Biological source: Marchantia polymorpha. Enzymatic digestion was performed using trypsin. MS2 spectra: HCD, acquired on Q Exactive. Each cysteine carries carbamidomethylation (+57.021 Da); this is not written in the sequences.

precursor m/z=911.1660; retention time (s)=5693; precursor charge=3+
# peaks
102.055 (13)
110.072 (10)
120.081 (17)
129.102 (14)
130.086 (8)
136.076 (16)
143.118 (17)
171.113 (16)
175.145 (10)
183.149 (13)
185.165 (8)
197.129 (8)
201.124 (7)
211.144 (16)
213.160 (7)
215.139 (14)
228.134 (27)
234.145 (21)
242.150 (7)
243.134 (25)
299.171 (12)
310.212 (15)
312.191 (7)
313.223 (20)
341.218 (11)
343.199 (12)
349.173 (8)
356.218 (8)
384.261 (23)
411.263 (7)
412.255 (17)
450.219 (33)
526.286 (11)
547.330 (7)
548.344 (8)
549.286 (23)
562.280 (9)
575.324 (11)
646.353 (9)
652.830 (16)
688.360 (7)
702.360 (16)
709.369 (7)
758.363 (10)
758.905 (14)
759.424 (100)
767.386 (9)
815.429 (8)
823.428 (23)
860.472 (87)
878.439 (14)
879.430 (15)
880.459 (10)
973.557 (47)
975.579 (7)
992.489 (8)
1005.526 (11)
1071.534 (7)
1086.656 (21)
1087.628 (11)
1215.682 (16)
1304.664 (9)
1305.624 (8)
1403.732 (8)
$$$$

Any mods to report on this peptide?
No, none.

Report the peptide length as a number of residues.
26 amino acid residues.

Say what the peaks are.
234.15: y2
349.17: y3
450.22: y4
549.29: y5
759.42: y7
860.47: y8
973.56: y9
1215.68: y11
171.11: b2
228.13: b3
341.22: b4
412.26: b5
575.32: b6
646.35: b7
1304.66: b13
652.83: b13^2
1403.73: b14
702.36: b14^2
758.91: b15^2
823.43: b16^2
129.10: y1-H2O
130.09: y1-NH3
143.12: a2
313.22: a4
384.26: a5
183.15: int. PI-CO
185.17: int. VL-CO
197.13: int. LT-H2O
201.12: int. VT
211.14: int. PI
213.16: int. VL
215.14: int. LT
242.15: int. GLA
243.13: int. LE
310.21: int. PIV
312.19: int. LTP
356.22: int. LEL
411.26: int. TPIV
526.29: int. PIVTD
102.06: immonium E
136.08: immonium Y

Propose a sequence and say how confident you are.
GLGLAYAGSQKEEVLELLTPIVTDSK, 0.99

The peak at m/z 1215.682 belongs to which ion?
The ion observed at m/z 1215.682 is y11. It represents the last 11 residues (ELLTPIVTDSK), charge 1+.

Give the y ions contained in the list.
y2, y3, y4, y5, y7, y8, y9 and y11.

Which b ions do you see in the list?
b2, b3, b4, b5, b6, b7, b13, b14, b15 and b16.

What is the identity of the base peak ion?
The ion observed at m/z 759.424 is y7. It represents the last 7 residues (PIVTDSK), charge 1+.